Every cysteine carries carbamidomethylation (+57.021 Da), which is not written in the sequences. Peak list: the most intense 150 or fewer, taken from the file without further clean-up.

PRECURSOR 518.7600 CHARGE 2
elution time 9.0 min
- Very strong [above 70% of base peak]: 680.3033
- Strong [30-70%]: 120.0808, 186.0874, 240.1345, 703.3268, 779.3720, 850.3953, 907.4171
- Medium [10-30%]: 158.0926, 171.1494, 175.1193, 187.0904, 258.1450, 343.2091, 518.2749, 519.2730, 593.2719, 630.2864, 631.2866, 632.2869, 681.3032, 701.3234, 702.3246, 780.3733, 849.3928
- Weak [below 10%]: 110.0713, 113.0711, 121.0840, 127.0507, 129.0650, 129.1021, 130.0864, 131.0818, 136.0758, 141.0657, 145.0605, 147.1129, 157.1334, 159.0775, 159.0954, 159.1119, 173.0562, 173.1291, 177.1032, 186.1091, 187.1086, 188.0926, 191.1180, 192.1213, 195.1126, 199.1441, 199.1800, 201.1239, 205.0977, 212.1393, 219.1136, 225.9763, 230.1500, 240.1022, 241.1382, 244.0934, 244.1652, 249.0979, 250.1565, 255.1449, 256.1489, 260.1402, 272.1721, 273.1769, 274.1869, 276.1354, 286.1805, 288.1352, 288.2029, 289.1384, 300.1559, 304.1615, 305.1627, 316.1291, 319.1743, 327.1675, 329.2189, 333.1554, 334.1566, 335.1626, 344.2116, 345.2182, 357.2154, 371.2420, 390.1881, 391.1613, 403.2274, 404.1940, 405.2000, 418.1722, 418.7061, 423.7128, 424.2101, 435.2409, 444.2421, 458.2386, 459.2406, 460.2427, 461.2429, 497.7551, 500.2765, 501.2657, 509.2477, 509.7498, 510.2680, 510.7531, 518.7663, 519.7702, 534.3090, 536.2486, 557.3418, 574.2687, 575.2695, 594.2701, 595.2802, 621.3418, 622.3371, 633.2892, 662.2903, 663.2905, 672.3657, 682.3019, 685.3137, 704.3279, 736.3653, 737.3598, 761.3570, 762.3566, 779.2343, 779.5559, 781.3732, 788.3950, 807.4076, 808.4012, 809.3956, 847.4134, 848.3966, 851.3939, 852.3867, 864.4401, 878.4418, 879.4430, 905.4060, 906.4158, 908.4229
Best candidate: GTVVSGTMER
Certainty: 0.99
Elemental formula: C41H73N13O16S | Theoretical neutral mass: 1035.5019 Da | Error: +3.4 ppm | Order not fixed by the main ion series: G1-T2, T7-M8
Peak labels:
175.1193 y1 +R
304.1615 y2 +E
536.2486 y4 +TM
593.2719 y5 +G
680.3033 y6 +S
779.3720 y7 +V
390.1881 y7++
878.4418 y8 +V
159.0775 b2 +GT
258.1450 b3 +V
357.2154 b4 +V
444.2421 b5 +S
501.2657 b6 +G
158.0926 y1-NH3
418.1722 y3-NH3
288.1352 y5-H2O++
662.2903 y6-H2O
761.3570 y7-H2O
141.0657 b2-H2O
240.1345 b3-H2O
131.0818 a2
230.1500 a3
329.2189 a4
509.7498 parent-H2O++
127.0507 int SG-H2O
145.0605 int SG
159.1119 int VS-CO
171.1494 int VV-CO
173.1291 int TV-CO
187.1086 int VS
199.1441 int VV
201.1239 int TV
159.0954 y1-NH3 isotope
241.1382 b3-H2O isotope
594.2701 y5 isotope
663.2905 y6-H2O isotope
681.3032 y6 isotope
682.3019 y6 2nd isotope
762.3566 y7-H2O isotope
780.3733 y7 isotope
781.3732 y7 2nd isotope
879.4430 y8 isotope

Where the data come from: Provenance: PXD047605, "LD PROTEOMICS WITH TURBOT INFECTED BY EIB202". Material from Scophthalmus maximus was analysed. Enzyme: trypsin. The spectra come from Q Exactive HF, and fragmentation was by HCD.